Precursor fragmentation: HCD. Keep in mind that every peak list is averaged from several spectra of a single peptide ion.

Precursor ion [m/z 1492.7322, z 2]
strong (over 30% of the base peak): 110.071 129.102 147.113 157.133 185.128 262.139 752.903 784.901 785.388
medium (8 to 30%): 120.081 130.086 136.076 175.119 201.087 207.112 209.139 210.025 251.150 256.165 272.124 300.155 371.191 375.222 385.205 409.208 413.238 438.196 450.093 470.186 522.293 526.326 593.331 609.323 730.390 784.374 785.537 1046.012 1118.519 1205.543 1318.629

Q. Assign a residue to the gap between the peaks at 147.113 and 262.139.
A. The interval measures 115.026 and matches aspartate (D), residue mass 115.027.

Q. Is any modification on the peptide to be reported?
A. Yes, namely carbamidomethylation on C8.

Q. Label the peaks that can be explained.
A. 147.113: y1, 262.139: y2, 409.208: y3, 522.293: y4, 593.331: y5, 730.390: y6, 1118.519: y10, 1205.543: y11, 1318.629: y12, 1046.012: y19++, 185.128: b2, 256.165: b3, 385.205: b4, 129.102: y1-H2O, 130.086: y1-NH3, 157.133: a2, 201.087: AE internal, 251.150: LH internal, 272.124: AAE internal, 300.155: AEV internal, 371.191: AAEV internal, 413.238: AEVL internal, 438.196: PPQD internal, 110.071: imm H, 120.081: imm F

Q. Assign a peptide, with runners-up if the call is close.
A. {"LAAEVLHC(+57.02)PPQDVHVISGDTDHALFDK": "99%"}